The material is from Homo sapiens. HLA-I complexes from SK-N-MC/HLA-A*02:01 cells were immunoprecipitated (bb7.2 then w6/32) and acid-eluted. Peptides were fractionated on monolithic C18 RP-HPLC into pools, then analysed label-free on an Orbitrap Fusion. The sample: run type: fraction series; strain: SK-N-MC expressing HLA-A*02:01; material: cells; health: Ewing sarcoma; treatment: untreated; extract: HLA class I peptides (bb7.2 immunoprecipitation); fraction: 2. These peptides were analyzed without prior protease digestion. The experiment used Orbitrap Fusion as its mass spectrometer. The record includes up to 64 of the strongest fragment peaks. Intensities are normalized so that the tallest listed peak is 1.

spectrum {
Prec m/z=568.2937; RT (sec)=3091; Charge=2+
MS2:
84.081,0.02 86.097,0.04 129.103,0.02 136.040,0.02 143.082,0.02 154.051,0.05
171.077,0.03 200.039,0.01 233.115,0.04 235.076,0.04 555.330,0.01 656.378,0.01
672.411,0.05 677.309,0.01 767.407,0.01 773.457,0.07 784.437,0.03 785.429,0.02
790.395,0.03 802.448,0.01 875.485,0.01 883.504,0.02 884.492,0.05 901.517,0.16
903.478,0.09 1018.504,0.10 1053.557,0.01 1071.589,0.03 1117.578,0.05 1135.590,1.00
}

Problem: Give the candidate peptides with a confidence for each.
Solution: SM[+15.9949]QTGRLLDV [firm]

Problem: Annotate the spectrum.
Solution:
86.097	immonium L/I
171.077	b2-64
233.115	y2
235.076	b2
672.411	y6
677.309	b6
773.457	y7
790.395	b7
875.485	a8
883.504	y8-18
884.492	y8-17
901.517	y8
903.478	b8
1018.504	b9
1135.590	prec

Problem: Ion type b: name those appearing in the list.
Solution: b2, b6, b7, b8 and b9.

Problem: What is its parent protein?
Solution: Periodic tryptophan protein 2 homolog (PWP2, Q15269), residues 487 to 496.

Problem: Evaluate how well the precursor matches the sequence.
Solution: Calculation gives m/z 568.2924, hence an error of +2.2 ppm.